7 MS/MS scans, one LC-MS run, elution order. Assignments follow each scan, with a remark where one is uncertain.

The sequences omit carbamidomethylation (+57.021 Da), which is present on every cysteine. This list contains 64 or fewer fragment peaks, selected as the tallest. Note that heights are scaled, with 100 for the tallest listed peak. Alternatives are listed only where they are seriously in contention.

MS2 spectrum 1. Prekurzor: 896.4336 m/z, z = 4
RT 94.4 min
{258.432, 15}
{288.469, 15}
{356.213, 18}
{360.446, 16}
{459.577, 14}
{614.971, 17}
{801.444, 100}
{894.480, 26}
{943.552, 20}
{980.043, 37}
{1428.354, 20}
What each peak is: 801.444 [y_13++], 894.480 [y_14++]
Best candidate: AEEETGYYYGFANEGLWPLCHLAHVRPVFR with an M+1 precursor
Certainty: 0.55

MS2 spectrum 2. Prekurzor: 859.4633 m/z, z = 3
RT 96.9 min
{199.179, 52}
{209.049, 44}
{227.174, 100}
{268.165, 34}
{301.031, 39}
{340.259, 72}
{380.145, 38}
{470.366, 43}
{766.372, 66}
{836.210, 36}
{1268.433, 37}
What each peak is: 199.179 [a_2], 227.174 [b_2], 268.165 [internal-PAV], 340.259 [b_3], 766.372 [y_7]
Best candidate: LLLIASENFASPAVLAAQGSLM(+15.99)TNK with an M+1 precursor
Certainty: 0.60

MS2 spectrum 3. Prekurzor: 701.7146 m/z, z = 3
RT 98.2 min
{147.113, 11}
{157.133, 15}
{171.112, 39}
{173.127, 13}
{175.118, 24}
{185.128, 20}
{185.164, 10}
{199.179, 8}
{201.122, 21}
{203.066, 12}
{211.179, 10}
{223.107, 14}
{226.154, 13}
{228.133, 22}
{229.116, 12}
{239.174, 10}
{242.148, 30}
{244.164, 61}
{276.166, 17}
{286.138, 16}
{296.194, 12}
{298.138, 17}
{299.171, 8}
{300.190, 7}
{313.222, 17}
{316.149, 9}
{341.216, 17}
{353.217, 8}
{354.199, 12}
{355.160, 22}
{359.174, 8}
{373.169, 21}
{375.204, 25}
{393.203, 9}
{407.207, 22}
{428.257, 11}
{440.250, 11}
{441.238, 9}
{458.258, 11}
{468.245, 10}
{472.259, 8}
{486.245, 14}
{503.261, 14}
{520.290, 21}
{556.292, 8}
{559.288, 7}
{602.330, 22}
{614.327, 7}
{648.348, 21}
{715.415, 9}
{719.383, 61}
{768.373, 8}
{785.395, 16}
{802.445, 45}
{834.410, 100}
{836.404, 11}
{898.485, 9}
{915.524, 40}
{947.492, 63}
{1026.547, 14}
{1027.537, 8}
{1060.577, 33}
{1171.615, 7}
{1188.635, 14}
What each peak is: 157.133 [a_2], 171.112 [internal-GL], 175.118 [y_1], 185.128 [b_2], 201.122 [internal-LD-CO], 228.133 [internal-AGV], 229.116 [internal-LD], 242.148 [b_3], 276.166 [y_2], 299.171 [internal-GLQ], 313.222 [a_4], 341.216 [b_4], 407.207 [y_3], 503.261 [y_4-NH3], 520.290 [y_4], 559.288 [b_6], 648.348 [y_5], 719.383 [y_6], 834.410 [y_7], 947.492 [y_8], 1060.577 [y_9], 1171.615 [y_10-NH3], 1188.635 [y_10]
Best candidate: LAGVM(+15.99)AANGLQILDAQIMTR with an M+1 precursor
Certainty: 0.65
Other candidates: LAGVM(+15.99)AAN(+0.98)GLQILDAQIMTR (0.25)
Species: Nitrospira moscoviensis

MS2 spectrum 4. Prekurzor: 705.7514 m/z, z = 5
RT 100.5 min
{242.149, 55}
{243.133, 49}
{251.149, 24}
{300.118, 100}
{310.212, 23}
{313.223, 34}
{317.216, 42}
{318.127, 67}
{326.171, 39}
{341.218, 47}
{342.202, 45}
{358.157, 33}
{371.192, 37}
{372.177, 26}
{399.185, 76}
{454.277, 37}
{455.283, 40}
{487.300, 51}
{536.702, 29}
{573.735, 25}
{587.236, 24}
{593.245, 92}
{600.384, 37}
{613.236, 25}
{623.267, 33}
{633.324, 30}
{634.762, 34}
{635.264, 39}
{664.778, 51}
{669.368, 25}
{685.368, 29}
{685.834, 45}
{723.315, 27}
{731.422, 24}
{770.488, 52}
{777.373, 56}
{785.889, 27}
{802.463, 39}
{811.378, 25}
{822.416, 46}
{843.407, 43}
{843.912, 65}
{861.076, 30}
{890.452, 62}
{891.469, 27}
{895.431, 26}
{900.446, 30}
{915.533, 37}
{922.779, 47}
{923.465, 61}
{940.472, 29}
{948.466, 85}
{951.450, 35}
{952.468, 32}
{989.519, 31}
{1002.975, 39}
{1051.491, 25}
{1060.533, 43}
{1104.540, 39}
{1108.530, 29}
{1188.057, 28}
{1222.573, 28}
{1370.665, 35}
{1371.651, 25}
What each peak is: 242.149 [internal-LGA], 300.118 [b_3-H2O], 317.216 [y_3], 318.127 [b_3], 341.218 [internal-VLGA], 399.185 [b_4-H2O], 454.277 [y_4], 777.373 [y_6], 861.076 [y_22+++], 890.452 [y_7], 895.431 [b_18-H2O++], 989.519 [y_8], 1104.540 [y_9], 1222.573 [y_21++]
Best candidate: SETVLGAVIAHASAHFSEIHSCLDVLCYHLGK with an M+3 precursor
Certainty: 0.90
Species: Nitrospira moscoviensis

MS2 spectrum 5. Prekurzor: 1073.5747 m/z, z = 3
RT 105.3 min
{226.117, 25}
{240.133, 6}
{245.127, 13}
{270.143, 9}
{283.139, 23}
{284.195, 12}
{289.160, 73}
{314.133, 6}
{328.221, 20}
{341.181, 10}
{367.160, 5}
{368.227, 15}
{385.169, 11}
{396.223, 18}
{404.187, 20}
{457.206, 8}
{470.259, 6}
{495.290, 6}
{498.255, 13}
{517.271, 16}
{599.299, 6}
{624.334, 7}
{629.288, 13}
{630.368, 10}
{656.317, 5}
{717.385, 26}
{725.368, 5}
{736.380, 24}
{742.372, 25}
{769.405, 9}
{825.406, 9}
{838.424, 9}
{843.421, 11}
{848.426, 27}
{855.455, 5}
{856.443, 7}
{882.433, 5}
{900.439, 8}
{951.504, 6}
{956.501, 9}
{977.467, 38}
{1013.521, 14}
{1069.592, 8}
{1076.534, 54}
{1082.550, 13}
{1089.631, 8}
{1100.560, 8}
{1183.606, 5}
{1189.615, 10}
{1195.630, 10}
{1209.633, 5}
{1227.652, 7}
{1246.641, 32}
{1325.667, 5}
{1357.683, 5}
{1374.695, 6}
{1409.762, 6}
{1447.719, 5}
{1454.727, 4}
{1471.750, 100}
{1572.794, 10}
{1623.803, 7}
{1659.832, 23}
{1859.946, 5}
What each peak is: 226.117 [internal-PQ], 245.127 [internal-FP], 283.139 [internal-PQG], 289.160 [y_3], 314.133 [internal-PDT], 328.221 [b_3], 385.169 [internal-PDTA], 396.223 [internal-PQGI], 404.187 [y_4], 495.290 [internal-PQGIV], 498.255 [internal-PDTAI], 517.271 [y_5], 599.299 [internal-PDTAIT], 624.334 [internal-PQGIVE], 717.385 [y_7], 736.380 [y_14++], 848.426 [y_8], 977.467 [y_9], 1076.534 [y_10], 1189.615 [y_11], 1246.641 [y_12], 1374.695 [y_13], 1454.727 [y_14-NH3], 1471.750 [y_14], 1572.794 [y_15], 1659.832 [y_16], 1859.946 [y_18]
Best candidate: TLLP(+15.99)FPDTAITGLSISTPQGIVEMSLLDGGR with an M+3 precursor
Certainty: 0.45
Other candidates: TLLPFP(+15.99)DTAITGLSISTPQGIVEMSLLDGGR with an M+3 precursor (0.45)
Species: Nitrospira moscoviensis

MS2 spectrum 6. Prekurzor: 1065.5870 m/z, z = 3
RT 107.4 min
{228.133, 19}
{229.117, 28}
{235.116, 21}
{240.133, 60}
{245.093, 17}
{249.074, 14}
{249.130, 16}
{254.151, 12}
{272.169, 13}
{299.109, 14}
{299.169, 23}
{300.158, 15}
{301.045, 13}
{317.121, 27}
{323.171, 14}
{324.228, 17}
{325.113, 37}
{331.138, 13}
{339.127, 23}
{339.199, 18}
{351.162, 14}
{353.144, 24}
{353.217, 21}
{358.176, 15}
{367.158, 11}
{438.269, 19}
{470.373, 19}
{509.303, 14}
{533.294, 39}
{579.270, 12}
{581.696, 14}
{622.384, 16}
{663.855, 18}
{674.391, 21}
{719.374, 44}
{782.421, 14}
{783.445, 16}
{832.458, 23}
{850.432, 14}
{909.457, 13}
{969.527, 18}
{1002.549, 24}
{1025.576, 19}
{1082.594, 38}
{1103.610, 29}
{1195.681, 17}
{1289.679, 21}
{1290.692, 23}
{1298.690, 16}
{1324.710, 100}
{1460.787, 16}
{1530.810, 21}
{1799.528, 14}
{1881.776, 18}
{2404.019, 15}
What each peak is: 228.133 [internal-VAG], 229.117 [b_2], 240.133 [internal-PAA], 299.169 [internal-AVAG], 300.158 [b_3], 339.199 [internal-LAPG], 533.294 [y_5], 719.374 [y_6], 782.421 [b_15++], 832.458 [y_7], 969.527 [b_9], 1002.549 [y_9], 1082.594 [b_10], 1103.610 [y_10], 1195.681 [b_11], 1289.679 [y_11], 1290.692 [y_11 isotope], 1324.710 [b_12], 1530.810 [y_14]
Best candidate: DLAPGRYPVILEPAAVAGLWTGLIWSLDAK with an M+2 precursor
Certainty: 0.90
Species: Nitrospira moscoviensis

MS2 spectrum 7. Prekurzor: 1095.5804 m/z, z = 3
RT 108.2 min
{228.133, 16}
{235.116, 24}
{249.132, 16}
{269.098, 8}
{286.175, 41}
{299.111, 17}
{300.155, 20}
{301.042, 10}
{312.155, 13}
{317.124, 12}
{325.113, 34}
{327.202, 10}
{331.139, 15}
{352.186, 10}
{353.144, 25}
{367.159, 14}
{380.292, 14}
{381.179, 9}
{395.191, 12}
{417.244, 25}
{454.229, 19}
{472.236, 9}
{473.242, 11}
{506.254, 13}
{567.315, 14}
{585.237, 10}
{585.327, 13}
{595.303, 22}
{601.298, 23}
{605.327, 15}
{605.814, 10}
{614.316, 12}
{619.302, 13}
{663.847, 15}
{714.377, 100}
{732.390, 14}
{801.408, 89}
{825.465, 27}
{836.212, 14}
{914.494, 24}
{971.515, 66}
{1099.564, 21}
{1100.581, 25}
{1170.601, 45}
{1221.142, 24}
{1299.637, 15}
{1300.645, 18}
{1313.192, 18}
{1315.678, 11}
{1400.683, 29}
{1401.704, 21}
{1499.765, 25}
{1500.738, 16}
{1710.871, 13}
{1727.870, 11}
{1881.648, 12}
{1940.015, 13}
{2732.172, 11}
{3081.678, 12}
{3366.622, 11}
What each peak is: 286.175 [b_3], 300.155 [y_5-H2O++], 312.155 [internal-PDV], 417.244 [y_3], 567.315 [b_6-H2O], 585.327 [b_6], 714.377 [y_6], 732.390 [b_7], 801.408 [y_7], 914.494 [y_8], 971.515 [y_9], 1099.564 [y_10], 1170.601 [y_11], 1299.637 [y_12], 1300.645 [y_12 isotope], 1400.683 [y_13], 1499.765 [y_14], 1710.871 [y_16-NH3], 1727.870 [y_16], 1940.015 [y_18]
Best candidate: TIAIDAFPDVTTVLVQ(+0.98)VVTEAQGLSPAEIER with an M+1 precursor
Certainty: 0.80
Other candidates: TIAIDAFPDVTTVLVQVVTEAQGLSPAEIER with an M+2 precursor (0.10)
Species: Nitrospira moscoviensis

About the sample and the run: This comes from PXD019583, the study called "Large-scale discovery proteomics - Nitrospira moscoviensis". Sample origin: Nitrospira moscoviensis. Sample conditions: run type: fraction series; strain: M-1; genome: NZ_CP011801.1; material: cells; medium: NOB mineral salts medium with nitrite; setting: membrane bioreactor, steady state; extract: soluble protein fraction, high pH reversed-phase fractionated; fraction: high pH fraction 8. Proteins were proteolysed with trypsin. What were the spectra measured on? Q Exactive.